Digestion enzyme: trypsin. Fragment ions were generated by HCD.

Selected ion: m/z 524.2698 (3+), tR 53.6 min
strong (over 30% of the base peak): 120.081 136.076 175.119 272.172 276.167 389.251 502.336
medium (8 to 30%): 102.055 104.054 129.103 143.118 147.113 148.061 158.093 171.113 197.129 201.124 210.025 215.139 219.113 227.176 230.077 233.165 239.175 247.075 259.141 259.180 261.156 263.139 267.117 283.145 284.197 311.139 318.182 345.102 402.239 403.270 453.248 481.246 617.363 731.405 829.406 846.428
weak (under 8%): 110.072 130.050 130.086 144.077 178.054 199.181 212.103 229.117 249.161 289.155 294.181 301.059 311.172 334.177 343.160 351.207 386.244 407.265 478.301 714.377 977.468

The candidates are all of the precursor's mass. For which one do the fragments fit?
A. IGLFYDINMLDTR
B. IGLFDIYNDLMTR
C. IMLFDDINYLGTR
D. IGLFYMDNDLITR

IGLFYMDNDLITR, candidate D.

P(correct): 99%
Matched peaks:
mz,ion
175.119,y1
276.167,y2
389.251,y3
502.336,y4
617.363,y5
731.405,y6
846.428,y7
977.468,y8
171.113,b2
284.197,b3
158.093,y1-NH3
259.141,y2-NH3
714.377,y6-NH3
829.406,y7-NH3
143.118,a2
197.129,internal-IT-H2O
199.181,internal-LI-CO
201.124,internal-DL-CO
215.139,internal-IT
227.176,internal-LI
229.117,internal-DL
230.077,internal-DN
247.075,internal-MD
283.145,internal-FY-CO
311.139,internal-FY
318.182,internal-GLF
343.160,internal-NDL
345.102,internal-DND
481.246,internal-GLFY
104.054,imm(M)
120.081,imm(F)
136.076,imm(Y)